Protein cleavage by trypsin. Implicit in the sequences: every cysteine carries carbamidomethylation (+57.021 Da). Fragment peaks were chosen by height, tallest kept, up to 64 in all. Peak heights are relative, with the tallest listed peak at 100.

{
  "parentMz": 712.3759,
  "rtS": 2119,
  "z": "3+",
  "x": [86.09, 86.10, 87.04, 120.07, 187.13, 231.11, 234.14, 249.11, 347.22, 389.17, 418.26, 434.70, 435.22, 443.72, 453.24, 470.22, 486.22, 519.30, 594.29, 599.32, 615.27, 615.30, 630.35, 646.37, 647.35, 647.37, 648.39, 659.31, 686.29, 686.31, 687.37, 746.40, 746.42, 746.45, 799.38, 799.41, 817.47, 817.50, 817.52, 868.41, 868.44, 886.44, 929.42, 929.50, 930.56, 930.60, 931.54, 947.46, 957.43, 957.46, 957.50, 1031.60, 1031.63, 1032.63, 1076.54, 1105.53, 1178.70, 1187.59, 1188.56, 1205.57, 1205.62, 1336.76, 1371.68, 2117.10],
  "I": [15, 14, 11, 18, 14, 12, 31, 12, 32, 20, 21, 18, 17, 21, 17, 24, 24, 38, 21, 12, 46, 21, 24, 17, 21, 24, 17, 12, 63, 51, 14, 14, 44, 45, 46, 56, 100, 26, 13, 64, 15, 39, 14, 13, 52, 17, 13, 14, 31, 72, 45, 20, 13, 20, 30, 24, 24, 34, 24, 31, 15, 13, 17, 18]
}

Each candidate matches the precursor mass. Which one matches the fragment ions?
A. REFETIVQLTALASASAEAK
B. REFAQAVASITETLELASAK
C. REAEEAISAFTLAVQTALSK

Best fit: C
Matched fragment ions of the b and y series: 0 for A, 0 for B and 17 for C.

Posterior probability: 99%
Fragment assignments: 817.47 y8, 957.46 b9, 868.41 b8-H2O, 930.56 y9, 686.31 b6, 615.27 b5, 746.45 y7, 886.44 b8, 519.30 y5, 347.22 y3, 1205.57 b11, 1178.70 y11, 1188.56 b11-NH3, 486.22 b4, 647.37 y6, 470.22 b9-H2O^2, 630.35 y6-NH3, 594.29 b11-H2O^2, 443.72 b8^2, 418.26 y4, 1031.60 y10, 1371.68 b13-H2O, 1336.76 y13